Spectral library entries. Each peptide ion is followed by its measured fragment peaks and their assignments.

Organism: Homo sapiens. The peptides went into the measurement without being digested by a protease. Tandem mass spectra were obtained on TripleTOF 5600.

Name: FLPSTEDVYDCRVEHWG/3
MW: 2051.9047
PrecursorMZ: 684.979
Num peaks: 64
110.068 12
120.080 27 immonium F
129.104 10
157.117 10
159.093 12 immonium W
185.104 17
227.120 9
233.164 59 a(2)
245.089 18
256.161 9
259.107 19
262.120 12 y(2)
271.136 12
296.137 9
373.181 11
399.185 16 y(3)
431.169 19
521.300 17
530.203 14
598.263 83 y(15) 3+
608.299 11
625.290 14
629.322 9
632.285 9 y(10) 2+
661.290 9
753.381 9
761.399 12
766.320 18
786.399 9
802.420 9
804.846 9 y(13) 2+
810.866 9
824.408 13
831.129 9
841.467 9
844.344 9
848.373 27 y(14) 2+
875.408 9
886.425 25 y(7)
887.910 12 b(15)-NH3 2+
896.897 100 y(15) 2+
907.417 19
913.477 9
921.819 12
939.414 9
948.421 9
1001.508 16
1081.465 10
1100.490 10
1117.497 16
1164.505 33 y(9)
1263.571 37 y(10)
1269.581 10
1355.958 18
1378.594 24 y(11)
1394.598 21
1434.595 11
1649.844 13
1903.741 12
1905.946 15
1920.961 12
2033.087 31
2051.336 10
2440.160 13
Chance of being right: 99%